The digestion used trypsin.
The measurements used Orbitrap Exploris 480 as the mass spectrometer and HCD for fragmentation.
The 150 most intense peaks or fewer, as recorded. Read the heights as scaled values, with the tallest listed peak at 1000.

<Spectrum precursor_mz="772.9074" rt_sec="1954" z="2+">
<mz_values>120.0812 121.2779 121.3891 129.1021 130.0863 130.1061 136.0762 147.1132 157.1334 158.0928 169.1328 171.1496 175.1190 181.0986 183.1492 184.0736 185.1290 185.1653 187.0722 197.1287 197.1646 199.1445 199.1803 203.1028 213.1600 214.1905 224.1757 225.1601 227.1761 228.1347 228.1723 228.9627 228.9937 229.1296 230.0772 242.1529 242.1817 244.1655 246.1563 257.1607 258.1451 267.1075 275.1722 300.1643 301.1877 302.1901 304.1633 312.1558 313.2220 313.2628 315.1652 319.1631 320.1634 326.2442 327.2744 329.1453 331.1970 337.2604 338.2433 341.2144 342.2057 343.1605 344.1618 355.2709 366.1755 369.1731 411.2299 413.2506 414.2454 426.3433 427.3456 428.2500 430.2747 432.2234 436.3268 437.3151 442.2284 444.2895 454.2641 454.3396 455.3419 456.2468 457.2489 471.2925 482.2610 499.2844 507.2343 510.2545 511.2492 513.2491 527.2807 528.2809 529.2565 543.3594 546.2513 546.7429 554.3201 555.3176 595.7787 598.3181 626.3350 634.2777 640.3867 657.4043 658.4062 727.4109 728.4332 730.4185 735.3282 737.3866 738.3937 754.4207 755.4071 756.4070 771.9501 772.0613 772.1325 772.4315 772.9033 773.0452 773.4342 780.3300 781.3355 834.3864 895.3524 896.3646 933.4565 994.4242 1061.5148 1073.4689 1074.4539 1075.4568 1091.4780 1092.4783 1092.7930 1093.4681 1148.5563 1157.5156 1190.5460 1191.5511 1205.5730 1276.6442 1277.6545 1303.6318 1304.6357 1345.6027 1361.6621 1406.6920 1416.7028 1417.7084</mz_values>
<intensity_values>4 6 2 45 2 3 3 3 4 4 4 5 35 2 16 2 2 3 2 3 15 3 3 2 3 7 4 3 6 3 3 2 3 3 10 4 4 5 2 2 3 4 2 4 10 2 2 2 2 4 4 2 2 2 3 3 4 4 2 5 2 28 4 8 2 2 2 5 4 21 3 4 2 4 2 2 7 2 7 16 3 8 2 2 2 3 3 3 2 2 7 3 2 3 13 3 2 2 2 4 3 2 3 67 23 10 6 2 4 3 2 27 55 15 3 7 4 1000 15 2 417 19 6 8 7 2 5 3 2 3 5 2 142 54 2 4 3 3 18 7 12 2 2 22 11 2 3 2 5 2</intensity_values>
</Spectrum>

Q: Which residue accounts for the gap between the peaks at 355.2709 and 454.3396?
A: Spacing 99.0687 -> valine (V), residue mass 99.0684.

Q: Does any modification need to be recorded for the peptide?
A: Modifications to report: none.

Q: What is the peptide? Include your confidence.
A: KILVPVDGSENSMR
Est. probability: 99%

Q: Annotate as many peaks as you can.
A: 158.0928: y1-NH3, 175.1190: y1, 214.1905: a2, 224.1757: b2-H2O, 225.1601: b2-NH3, 312.1558: int. PVD, 326.2442: int. ILV, 327.2744: a3, 337.2604: b3-H2O, 338.2433: b3-NH3, 355.2709: b3, 426.3433: a4, 427.3456: a4 13C, 436.3268: b4-H2O, 437.3151: b4-NH3, 454.3396: b4, 455.3419: b4 13C, 507.2343: y4, 595.7787: y11++, 772.9033: p++, 780.3300: y7, 781.3355: y7 13C, 895.3524: y8, 994.4242: y9, 1073.4689: y10-H2O, 1074.4539: y10-NH3, 1075.4568: y10-NH3 13C, 1091.4780: y10, 1092.4783: y10 13C, 1190.5460: y11, 1191.5511: y11 13C, 1303.6318: y12, 1304.6357: y12 13C, 1416.7028: y13, 1417.7084: y13 13C